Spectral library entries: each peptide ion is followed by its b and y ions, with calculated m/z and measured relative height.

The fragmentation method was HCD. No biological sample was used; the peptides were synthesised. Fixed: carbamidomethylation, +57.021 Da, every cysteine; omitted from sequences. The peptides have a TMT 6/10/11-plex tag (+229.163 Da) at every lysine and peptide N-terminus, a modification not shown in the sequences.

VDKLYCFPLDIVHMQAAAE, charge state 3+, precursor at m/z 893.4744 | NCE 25
148.060 4 y1
219.098 7 y2
361.172 4 y4
444.266 11 b2
457.807 7 b4^2
489.230 14 y5
539.339 18 b5^2
619.354 21 b6^2
620.271 14 y6
692.889 57 b7^2
741.415 4 b8^2
757.330 29 y7
797.957 7 b9^2
855.470 79 b10^2
912.013 54 b11^2
961.547 100 b12^2
969.482 11 y9
1030.076 54 b13^2
1095.596 32 b14^2
1118.079 11 y17^2
1159.626 7 b15^2
1230.663 7 b17^2
1266.181 4 b18^2
1294.646 18 y12

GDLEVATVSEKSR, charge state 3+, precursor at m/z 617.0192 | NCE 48
175.119 20 y1
262.151 5 y2
287.192 8 b1
310.208 1 y3^2
402.219 100 b2
515.303 36 b3
619.409 2 y3
644.345 78 b4
743.414 14 b5
814.451 8 b6
835.484 3 y5
915.498 2 b7
934.552 2 y6
1035.600 2 y7
1106.637 3 y8

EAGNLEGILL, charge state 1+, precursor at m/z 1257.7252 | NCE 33
245.186 2 y2
359.213 33 b1
430.250 23 b2
487.271 16 b3
601.314 70 b4
714.398 40 b5
843.441 73 b6
900.462 100 b7
1013.547 75 b8
1126.631 46 b9

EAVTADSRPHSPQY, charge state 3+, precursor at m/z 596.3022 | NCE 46
182.081 17 y1
310.140 6 y2
359.213 58 b1
407.193 11 y3
430.250 100 b2
494.225 1 y4
529.318 69 b3
530.285 24 b8^2
578.812 17 b9^2
630.366 26 b4
647.341 15 b10^2
690.857 6 b11^2
701.403 9 b5
816.430 44 b6
903.462 5 b7
971.469 2 y8

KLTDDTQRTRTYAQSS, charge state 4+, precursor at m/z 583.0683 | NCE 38
106.050 14 y1
193.082 20 y2
294.218 11 b1^2
321.140 2 y3
350.760 6 b2^2
401.284 5 b3^2
458.797 43 b4^2
472.945 5 b8^3
506.628 1 b9^3
516.310 100 b5^2
558.661 2 b10^3
566.834 5 b6^2
599.302 3 y10^2
630.864 2 b7^2
646.698 1 b12^3
649.826 76 y11^2
670.378 15 b13^3
707.339 24 y12^2
713.064 6 b14^3
812.390 2 y7
815.377 3 y14^2
871.919 4 y15^2
913.437 5 y8

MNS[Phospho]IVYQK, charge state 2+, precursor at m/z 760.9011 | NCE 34
361.211 62 b1
376.276 91 y1
475.254 51 b2
504.334 50 y2
667.398 100 y3
766.466 65 y4
854.404 14 b5
879.550 41 y5
1017.468 5 b6
1145.526 6 b7

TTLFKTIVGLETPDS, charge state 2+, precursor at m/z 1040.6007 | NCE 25
318.130 19 y3
331.218 2 b1
419.177 9 y4
432.266 1 b2
545.350 3 b3
548.220 1 y5
632.407 5 b7^2
681.942 14 b8^2
692.418 1 b4
710.452 5 b9^2
718.325 5 y7
766.994 20 b10^2
831.516 37 b11^2
882.040 100 b12^2
988.079 31 b14^2
1049.676 2 b5
1150.724 2 b6
1263.808 3 b7
1362.876 6 b8
1532.982 1 b10
1662.024 2 b11

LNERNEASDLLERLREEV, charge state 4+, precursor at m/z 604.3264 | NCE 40
118.086 4 y1
343.254 7 b1
371.724 8 b4^2
401.233 8 y6^2
428.746 2 b5^2
457.297 10 b2
493.267 11 b6^2
522.296 3 y8^2
528.785 3 b7^2
572.301 7 b8^2
578.838 39 y9^2
586.340 9 b3
590.650 6 b13^3
610.322 5 y15^3
629.815 100 b9^2
636.351 3 y10^2
645.357 7 y5
679.867 7 y11^2
680.378 9 b15^3
686.357 18 b10^2
715.386 13 y12^2
742.899 5 b11^2
779.907 4 y13^2
807.420 4 b12^2
836.929 6 y14^2

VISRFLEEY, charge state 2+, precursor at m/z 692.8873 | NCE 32
182.081 18 y1
311.124 4 y2
329.239 34 b1
343.232 18 b4^2
416.766 8 b5^2
440.166 3 y3
442.323 15 b2
473.308 10 b6^2
537.829 68 b7^2
602.350 100 b8^2
685.456 4 b4
700.319 2 y5
832.524 2 b5
856.420 5 y6
943.452 18 y7
945.608 3 b6
1056.536 49 y8
1074.651 8 b7
1203.693 3 b8

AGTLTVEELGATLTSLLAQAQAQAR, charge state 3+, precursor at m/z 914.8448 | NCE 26
175.119 21 y1
246.156 17 y2
374.215 18 y3
445.252 32 y4
535.309 3 y10^2
573.310 35 y5
578.825 3 y11^2
644.347 50 y6
673.408 8 b5
736.415 9 y14^2
771.934 6 y15^2
772.406 62 y7
843.443 100 y8
901.519 11 b7
956.527 71 y9
1030.562 26 b8
1069.611 23 y10
1143.646 21 b9
1156.643 29 y11
1200.667 11 b10
1257.691 39 y12
1271.704 18 b11
1370.775 14 y13
1372.752 9 b12
1471.823 6 y14

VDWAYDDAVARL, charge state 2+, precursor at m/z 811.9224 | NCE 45
288.203 8 y2
329.239 25 b1
359.240 6 y3
444.266 100 b2
458.309 3 y4
529.346 42 y5
630.345 27 b3
644.373 20 y6
701.382 41 b4
759.400 2 y7
864.445 4 b5
922.463 2 y8
979.472 7 b6
993.500 2 y9
1094.499 21 b7
1165.536 4 b8
1179.579 6 y10
1294.606 1 y11

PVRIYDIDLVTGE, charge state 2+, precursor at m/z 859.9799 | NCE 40
148.060 9 y1
205.082 13 y2
306.130 5 y3
426.291 3 b2
487.287 35 b6^2
543.829 4 b7^2
582.393 3 b3
601.343 100 b8^2
657.885 8 b9^2
707.419 2 b10^2
973.567 12 b6
1086.651 1 b7
1201.678 21 b8
1314.762 3 b9

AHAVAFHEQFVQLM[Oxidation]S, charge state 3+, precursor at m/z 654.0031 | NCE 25
253.085 28 y2
304.690 1 b4^2
366.169 14 y3
482.272 2 b7^2
494.228 4 y4
546.793 5 b8^2
608.372 1 b4
610.822 15 b9^2
679.409 2 b5
684.357 39 b10^2
733.891 55 b11^2
797.920 100 b12^2
826.477 2 b6
854.462 33 b13^2

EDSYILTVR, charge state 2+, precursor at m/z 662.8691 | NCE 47
175.119 100 y1
274.187 13 y2
359.213 18 b1
375.235 8 y3
474.240 43 b2
488.319 6 y4
561.272 49 b3
601.403 3 y5
724.335 53 b4
764.466 2 y6
837.419 17 b5
851.499 10 y7
950.503 3 b6
966.525 2 y8